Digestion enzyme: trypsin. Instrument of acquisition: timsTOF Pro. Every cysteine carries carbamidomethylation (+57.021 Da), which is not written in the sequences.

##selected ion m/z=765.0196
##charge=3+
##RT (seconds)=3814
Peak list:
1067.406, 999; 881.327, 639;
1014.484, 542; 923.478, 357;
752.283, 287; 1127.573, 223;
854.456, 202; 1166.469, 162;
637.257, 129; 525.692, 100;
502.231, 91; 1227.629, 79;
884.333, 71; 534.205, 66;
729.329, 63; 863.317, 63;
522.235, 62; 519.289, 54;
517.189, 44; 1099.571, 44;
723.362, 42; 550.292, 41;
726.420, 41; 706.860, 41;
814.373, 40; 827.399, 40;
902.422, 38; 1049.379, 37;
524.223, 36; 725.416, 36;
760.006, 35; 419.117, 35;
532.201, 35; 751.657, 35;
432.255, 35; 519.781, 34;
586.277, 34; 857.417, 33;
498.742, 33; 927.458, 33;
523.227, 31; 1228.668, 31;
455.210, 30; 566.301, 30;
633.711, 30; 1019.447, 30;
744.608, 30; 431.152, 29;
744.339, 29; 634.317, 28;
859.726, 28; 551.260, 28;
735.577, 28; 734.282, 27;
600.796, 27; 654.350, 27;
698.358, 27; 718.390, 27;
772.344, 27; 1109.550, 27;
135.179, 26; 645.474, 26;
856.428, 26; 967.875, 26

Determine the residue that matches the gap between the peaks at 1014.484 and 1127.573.
Measured gap 113.089 versus residue mass 113.084: a match to leucine or isoleucine (L/I).

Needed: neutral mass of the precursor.
2292.037 Da, i.e. (m/z − 1.00728) × 3.

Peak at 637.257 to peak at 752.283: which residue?
Spacing 115.026 -> aspartate (D), residue mass 115.027.

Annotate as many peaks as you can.
ion	m/z
y4	522.235
y5 +D	637.257
y6 +D	752.283
y7 +E	881.327
y8 +W	1067.406
y8²⁺	534.205
y9 +V	1166.469
b7	725.416
b8 +E	854.456
b9 +C	1014.484
b10 +L	1127.573
b12²⁺ +VW	706.860
y7-H2O	863.317
y8-NH3²⁺	525.692
b9-H2O²⁺	498.742
b10-H2O	1109.550
a10	1099.571
internal WED	431.152
internal PVEE	455.210
internal ECLV	502.231
internal EECL	532.201

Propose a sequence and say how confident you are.
SLAKPVEECLVWEDDESMR, 0.99

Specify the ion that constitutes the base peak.
The signal at m/z 1067.406 corresponds to y8, namely the last 8 residues (WEDDESMR), charge 1+.

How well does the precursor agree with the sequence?
Expected m/z 765.0207; deviation -1.4 ppm.

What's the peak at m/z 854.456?
m/z 854.456: b8, the first 8 residues (SLAKPVEE), charge 1+.